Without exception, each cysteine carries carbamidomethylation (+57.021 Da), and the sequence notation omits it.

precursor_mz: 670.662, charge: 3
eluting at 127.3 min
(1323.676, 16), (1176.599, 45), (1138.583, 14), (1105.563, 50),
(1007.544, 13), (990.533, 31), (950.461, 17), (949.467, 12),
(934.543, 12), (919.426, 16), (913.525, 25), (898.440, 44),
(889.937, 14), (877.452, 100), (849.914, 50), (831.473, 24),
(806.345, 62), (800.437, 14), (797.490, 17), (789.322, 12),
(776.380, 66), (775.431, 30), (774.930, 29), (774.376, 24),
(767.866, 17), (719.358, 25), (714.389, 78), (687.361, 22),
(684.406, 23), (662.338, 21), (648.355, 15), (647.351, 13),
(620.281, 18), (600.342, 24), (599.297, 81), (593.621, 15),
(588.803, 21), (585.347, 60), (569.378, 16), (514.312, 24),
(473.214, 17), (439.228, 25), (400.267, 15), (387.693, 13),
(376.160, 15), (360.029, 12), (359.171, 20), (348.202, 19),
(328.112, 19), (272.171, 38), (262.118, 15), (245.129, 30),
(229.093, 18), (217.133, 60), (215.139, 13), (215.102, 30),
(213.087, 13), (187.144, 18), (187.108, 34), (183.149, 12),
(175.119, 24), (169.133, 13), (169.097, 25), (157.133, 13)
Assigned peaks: 175.119 y1, 272.171 y2, 400.267 y3, 514.312 y4, 585.347 y5, 714.389 y6, 877.452 y7, 439.228 y7^2, 990.533 y8, 1105.563 y9, 1176.599 y10, 588.803 y10^2, 1323.676 y11, 662.338 y11^2, 719.358 y12^2, 776.380 y13^2, 849.914 y14^2, 898.440 y15^2, 599.297 y15^3, 215.102 b2, 767.866 y13-NH3^2, 187.108 a2, 213.087 int DP, 217.133 int PF-CO, 229.093 int NN, 245.129 int PF, 262.118 int FN, 359.171 int PFN, 376.160 int FNN, 473.214 int PFNN, 620.281 int PFNNF
Potential peptides:
* VDPFNNFADIYEANKPR (0.99)
Mods: none
Calculated mass: 2008.9643 Da
Explained intensity: 64%
Cleavages seen: 15 of 16
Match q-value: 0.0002
Protein: Uncharacterized protein aq_1163 (aq_1163, O67227)
Position in protein: 70-86
Taxon: Aquifex aeolicus
Neutral mass: 2008.964 Da
Specificity: one end was not made by the enzyme

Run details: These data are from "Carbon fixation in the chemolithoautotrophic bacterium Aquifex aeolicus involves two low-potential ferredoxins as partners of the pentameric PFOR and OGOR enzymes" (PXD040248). Sample species: Aquifex aeolicus. The sample: strain: VF5; material: cells; medium: SME mineral medium with thiosulfate under H2/CO2; time: late exponential phase; extract: total protein extract (5% SDS), S-Trap digestion. Proteolysis was carried out with trypsin. Note that the data were acquired on Q Exactive with HCD fragmentation.